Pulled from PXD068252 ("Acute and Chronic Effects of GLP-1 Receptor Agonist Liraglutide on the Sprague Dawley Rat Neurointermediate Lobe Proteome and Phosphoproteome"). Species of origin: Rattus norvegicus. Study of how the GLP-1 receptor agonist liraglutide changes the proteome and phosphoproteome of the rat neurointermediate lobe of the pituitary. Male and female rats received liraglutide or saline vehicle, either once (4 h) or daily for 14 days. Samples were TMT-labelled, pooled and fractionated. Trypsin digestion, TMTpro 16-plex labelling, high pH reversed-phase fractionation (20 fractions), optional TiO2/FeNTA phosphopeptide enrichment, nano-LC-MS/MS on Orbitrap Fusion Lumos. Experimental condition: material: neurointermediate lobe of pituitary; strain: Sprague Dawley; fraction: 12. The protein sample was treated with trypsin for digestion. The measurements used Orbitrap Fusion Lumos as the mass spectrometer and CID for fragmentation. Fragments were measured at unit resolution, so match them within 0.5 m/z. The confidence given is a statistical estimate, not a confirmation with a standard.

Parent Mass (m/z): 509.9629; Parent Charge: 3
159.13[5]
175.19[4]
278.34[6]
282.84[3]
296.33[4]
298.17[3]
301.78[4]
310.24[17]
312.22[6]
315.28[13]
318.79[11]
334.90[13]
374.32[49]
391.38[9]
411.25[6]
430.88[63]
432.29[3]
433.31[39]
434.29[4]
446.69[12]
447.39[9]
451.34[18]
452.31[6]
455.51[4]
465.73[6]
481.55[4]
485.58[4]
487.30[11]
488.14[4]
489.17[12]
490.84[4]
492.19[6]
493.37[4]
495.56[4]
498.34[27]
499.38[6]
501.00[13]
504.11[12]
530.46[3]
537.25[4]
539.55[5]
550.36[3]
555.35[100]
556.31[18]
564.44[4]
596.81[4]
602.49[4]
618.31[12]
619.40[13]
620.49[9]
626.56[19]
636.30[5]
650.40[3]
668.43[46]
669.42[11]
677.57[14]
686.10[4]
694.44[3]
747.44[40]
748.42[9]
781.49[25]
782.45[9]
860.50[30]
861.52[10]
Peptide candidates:
#1 (tmtpro)-QWQLLGSVHR, probability 0.99
Modifications: a TMTpro tag on the N-terminus
Molecular formula: C63[13C]7H111N19[15N]2O17
Bond coverage: 9 of 9
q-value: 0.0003
Protein: Pre-B-cell leukemia transcription factor-interacting protein 1 (Pbxip1, A2VD12)
Protein's organism: Rattus norvegicus
Measured neutral mass: 1526.867 Da
Order not fixed by the main ion series: none
Ion assignments: 555.35 (y5); 430.88 (b4 2+); 374.32 (b3 2+); 668.43 (y6); 747.44 (b3); 433.31 (b1); 860.50 (b4); 498.34 (y4); 781.49 (y7); 556.31 (y5 13C); 310.24 (b2 2+); 677.57 (b9 2+); 334.90 (y6 2+); 619.40 (b2); 504.11 (parent-H2O 3+); 487.30 (b5 2+); 669.42 (y6 13C); 861.52 (b4 13C); 391.38 (y7 2+); 782.45 (y7 13C); 748.42 (b3 13C); 312.22 (y2); 411.25 (y3); 499.38 (y4 13C); 278.34 (y5 2+); 159.13 (Imm-W); 455.51 (y8 2+); 175.19 (y1); 434.29 (b1 13C); 550.36 (b7-H2O 2+); 650.40 (y6-H2O)